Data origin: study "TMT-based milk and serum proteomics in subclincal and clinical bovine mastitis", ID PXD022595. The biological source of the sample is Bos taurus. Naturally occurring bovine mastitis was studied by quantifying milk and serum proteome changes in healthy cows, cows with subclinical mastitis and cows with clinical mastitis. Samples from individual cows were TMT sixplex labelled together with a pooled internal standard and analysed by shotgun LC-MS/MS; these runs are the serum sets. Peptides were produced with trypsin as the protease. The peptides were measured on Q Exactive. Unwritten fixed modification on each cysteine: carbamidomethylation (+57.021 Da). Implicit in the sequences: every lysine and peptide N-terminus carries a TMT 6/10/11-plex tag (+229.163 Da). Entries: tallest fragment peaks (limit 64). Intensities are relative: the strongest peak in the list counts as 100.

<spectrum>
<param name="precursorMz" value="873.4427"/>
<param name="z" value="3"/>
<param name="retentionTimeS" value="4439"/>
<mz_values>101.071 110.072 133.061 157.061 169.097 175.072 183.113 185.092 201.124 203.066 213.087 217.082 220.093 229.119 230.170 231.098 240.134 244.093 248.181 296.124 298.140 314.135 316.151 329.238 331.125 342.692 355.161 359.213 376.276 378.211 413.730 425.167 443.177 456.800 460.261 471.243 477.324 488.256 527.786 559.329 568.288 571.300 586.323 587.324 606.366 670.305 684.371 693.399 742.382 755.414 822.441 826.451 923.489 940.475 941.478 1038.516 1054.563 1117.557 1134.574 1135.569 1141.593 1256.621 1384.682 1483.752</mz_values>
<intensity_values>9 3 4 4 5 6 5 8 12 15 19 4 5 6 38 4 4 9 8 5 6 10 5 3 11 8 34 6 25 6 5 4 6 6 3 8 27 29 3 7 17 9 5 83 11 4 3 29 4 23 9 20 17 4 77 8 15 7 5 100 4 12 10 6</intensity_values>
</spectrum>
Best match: EEVPAADLSDQVPDTESETK
Probability: 0.99
Chemical formula: C105[13C]8H182N24[15N]2O44; Theoretical neutral mass: 2617.3012 Da; Precursor error: +1.9 ppm; Intensity explained: 89%; Protein match: Complement C3 (C3, Q2UVX4); Organism: Bos taurus; Observed mass: 2617.306 Da; Residues the ladder does not order: none
Identified fragments: y1 376.276; y2 477.324; y3 606.366; y4 693.399; y5 822.441; y6 923.489; y7 1038.516; y8 1135.569; y8^2 568.288; b1 359.213; b2 488.256; b3 587.324; b4 684.371; b5 755.414; b6 826.451; b7 941.478; b8 1054.563; b9 1141.593; b10 1256.621; b11 1384.682; b12 1483.752; y8-H2O 1117.557; a2 460.261; a3 559.329; internal PA 169.097; internal SD-CO 175.072; internal LS-H2O 183.113; internal PD-CO 185.092; internal LS 201.124; internal SD 203.066; internal PD 213.087; internal DT 217.082; internal EV 229.119; internal TE 231.098; internal PAA 240.134; internal DQ 244.093; internal PDT-H2O 296.124; internal DLS-H2O 298.140; internal PDT 314.135; internal DLS 316.151; internal SDQ 331.125; internal PAAD 355.161; internal PDTE 443.177; immonium Q 101.071; tag ion 230.170